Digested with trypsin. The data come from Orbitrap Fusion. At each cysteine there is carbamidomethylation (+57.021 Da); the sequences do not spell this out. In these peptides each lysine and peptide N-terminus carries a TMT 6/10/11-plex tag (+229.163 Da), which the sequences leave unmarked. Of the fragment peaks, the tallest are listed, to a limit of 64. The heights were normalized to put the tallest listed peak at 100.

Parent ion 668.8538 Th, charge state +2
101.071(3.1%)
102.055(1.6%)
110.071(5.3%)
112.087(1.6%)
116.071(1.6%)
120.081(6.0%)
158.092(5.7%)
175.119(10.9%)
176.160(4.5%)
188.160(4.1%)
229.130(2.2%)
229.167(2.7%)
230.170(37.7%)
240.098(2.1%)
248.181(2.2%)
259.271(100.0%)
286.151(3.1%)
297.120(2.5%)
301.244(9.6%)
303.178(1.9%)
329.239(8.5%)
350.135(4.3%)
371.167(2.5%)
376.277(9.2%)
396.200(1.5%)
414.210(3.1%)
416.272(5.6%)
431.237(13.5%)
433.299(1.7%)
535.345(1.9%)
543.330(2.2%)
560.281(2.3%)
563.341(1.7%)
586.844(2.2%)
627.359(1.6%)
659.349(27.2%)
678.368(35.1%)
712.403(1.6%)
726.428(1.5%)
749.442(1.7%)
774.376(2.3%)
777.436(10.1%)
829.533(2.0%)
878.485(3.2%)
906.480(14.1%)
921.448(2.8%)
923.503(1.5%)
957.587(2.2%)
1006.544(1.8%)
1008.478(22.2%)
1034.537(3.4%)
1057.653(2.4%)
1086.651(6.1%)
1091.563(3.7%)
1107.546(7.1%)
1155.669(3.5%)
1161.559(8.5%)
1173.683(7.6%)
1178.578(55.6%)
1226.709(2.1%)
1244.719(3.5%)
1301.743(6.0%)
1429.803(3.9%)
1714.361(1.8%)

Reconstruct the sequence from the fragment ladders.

The neutral mass is 1335.693 Da for the 2+ precursor at m/z 668.8538.

y ladder, read from the C-terminal end, beginning with water plus a proton (19.018):
y1 175.119: +156.101 = R
y 303.178: +128.059 = maybe Q, or A + G; order not shown
y 431.237: +128.059 = Q
y 560.281: +129.044 = E
y 659.349: +99.068 = V
y 774.376: +115.027 = D
y 921.448: +147.072 = F
y 1008.478: +87.030 = S
From the final y ion to the full peptide (MH+): 328.22 = V with the terminal +229.16

b ladder, read from the N-terminal end, beginning with a proton (1.007):
b1 329.239: +328.232 = V with the terminal +229.16
b2 416.272: +87.033 = S
b3 563.341: +147.069 = F
b4 678.368: +115.027 = D
b5 777.436: +99.068 = V
b6 906.480: +129.044 = E
b7 1034.537: +128.057 = Q
b8 1091.563: +57.026 = G
Delta (MH+ - H2O - last b): 227.13 = maybe A + R, or L/I + N, or Q + V; order not shown

From b 1091.563, y 175.119 and the neutral mass: 71.03 = A

Sequence matched: VSFDVEQGAR (theoretical mass 1335.699 Da).

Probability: 99%
Labelled peaks: 101.071 imm. Q, 102.055 imm. E, 112.087 imm. R-17, 120.081 imm. F, 158.092 y1-17, 175.119 y1, 229.130 y2-17, 230.170 cleaved tag, 286.151 y3-17, 301.244 a1, 303.178 y3, 329.239 b1, 350.135 int(SFD), 414.210 y4-17, 416.272 b2, 431.237 y4, 535.345 a3, 560.281 y5, 563.341 b3, 659.349 y6, 678.368 b4, 749.442 a5, 774.376 y7, 777.436 b5, 878.485 a6, 906.480 b6, 921.448 y8, 1006.544 a7, 1008.478 y9, 1034.537 b7, 1091.563 b8